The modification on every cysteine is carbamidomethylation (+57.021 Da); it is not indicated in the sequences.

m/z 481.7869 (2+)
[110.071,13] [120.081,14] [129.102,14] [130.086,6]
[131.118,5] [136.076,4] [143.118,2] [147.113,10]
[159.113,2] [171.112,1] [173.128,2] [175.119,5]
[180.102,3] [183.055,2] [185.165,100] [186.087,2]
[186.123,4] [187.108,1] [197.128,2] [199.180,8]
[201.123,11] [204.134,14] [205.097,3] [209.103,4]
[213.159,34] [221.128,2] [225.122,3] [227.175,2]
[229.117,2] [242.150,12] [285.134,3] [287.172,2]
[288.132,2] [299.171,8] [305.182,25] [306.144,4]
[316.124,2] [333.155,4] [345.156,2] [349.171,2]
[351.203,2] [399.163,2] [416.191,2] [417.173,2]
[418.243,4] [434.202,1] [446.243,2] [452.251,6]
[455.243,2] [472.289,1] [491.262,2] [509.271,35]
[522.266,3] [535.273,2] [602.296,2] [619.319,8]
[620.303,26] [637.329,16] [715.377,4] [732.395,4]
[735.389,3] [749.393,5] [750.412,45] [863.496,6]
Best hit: VIIQGFTGK
Confidence: 0.99
Modifications: none; Formula: C45H75N11O12; Theoretical neutral mass: 961.5597 Da; Precursor mass error: -0.4 ppm; Matched intensity: 80%; Cleavages seen: 8 of 8; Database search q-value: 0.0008; Neutral mass: 961.559 Da
Peak annotations:
mz,ion
120.081,imm(F)
129.102,y1-H2O
130.086,y1-NH3
147.113,y1
185.165,a2
186.087,internal QG
186.123,y2-H2O
187.108,y2-NH3
199.180,internal II-CO
204.134,y2
205.097,internal GF
213.159,b2
227.175,internal II
242.150,internal IQ
287.172,y3-H2O
288.132,internal GFT-H2O
299.171,internal IQG
305.182,y3
306.144,internal GFT
333.155,internal QGF
434.202,internal QGFT
446.243,internal IQGF
452.251,y4
491.262,y5-H2O
509.271,y5
619.319,y6-H2O
620.303,y6-NH3
637.329,y6
750.412,y7
863.496,y8

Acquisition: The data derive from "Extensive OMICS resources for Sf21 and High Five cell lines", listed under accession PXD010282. The study covers Spodoptera frugiperda and Trichoplusia ni. Recorded for this sample: strain: Sf21; material: cells; extract: tryptic peptides, high pH reversed-phase prefractionated; method: MaxQuant Andromeda peak list, HCD FTMS. The enzyme used for digestion was trypsin. Processing: isotope clusters collapsed and converted to charge 1; other peaks left as measured.